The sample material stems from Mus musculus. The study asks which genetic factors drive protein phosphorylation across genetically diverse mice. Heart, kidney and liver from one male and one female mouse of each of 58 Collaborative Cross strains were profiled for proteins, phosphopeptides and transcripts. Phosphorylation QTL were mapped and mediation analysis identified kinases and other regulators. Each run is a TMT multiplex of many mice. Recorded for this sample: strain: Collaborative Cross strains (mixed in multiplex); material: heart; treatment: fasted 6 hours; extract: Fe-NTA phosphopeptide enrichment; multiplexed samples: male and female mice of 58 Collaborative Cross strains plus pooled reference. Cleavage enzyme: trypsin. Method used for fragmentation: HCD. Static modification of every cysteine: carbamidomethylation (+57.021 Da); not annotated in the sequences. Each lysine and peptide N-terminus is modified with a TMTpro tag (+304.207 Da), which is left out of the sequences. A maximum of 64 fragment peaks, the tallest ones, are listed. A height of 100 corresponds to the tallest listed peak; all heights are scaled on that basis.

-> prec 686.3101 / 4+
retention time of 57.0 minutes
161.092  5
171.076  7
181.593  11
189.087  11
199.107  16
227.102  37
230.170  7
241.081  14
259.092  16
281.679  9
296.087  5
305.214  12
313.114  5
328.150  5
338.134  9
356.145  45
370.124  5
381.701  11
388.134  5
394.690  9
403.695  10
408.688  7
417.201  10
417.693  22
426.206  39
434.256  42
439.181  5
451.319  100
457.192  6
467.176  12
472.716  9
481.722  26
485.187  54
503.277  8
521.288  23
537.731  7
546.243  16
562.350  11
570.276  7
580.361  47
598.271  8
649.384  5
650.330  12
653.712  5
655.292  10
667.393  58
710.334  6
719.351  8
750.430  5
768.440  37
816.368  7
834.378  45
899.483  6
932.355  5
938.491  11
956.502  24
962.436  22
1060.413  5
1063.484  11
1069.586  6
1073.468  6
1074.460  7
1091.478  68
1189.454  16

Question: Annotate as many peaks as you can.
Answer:
ion	m/z
int TS-CO	161.092
int TS-H2O	171.076
int TS	189.087
int EP-CO	199.107
int EP	227.102
int EE-H2O	241.081
int EE	259.092
y2-H2O++	281.679
whole tag	305.214
int EPE-H2O	338.134
int EPE	356.145
int EEE-H2O	370.124
int EEE	388.134
b1	434.256
y1	451.319
int EPEE	485.187
b2-H2O	503.277
b2	521.288
y2-H2O	562.350
y2	580.361
int PEEEI	598.271
y3-H2O	649.384
b3	650.330
int PEEEIG	655.292
y3	667.393
b4-H3PO4	719.351
y4-H2O	750.430
y4	768.440
b5-H3PO4	834.378
y5	899.483
b5	932.355
y6-H2O	938.491
y6	956.502
b6-H3PO4	962.436
b6	1060.413
y7	1069.586
b7-H3PO4	1091.478
b7	1189.454

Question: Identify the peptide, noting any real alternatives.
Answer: ESES[Phospho]DQEPEEEIGMTSEK
Assignment confidence: confident

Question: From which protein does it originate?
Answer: Ankyrin-2 (Ank2, Q8C8R3), residues 1425 to 1442.

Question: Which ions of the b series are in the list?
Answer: b1, b2, b3, b5, b6 and b7.

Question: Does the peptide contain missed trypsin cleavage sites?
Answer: It has none.

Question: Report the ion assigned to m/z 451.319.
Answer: For m/z 451.319, the assignment is y1: the last residue (K), charge 1+.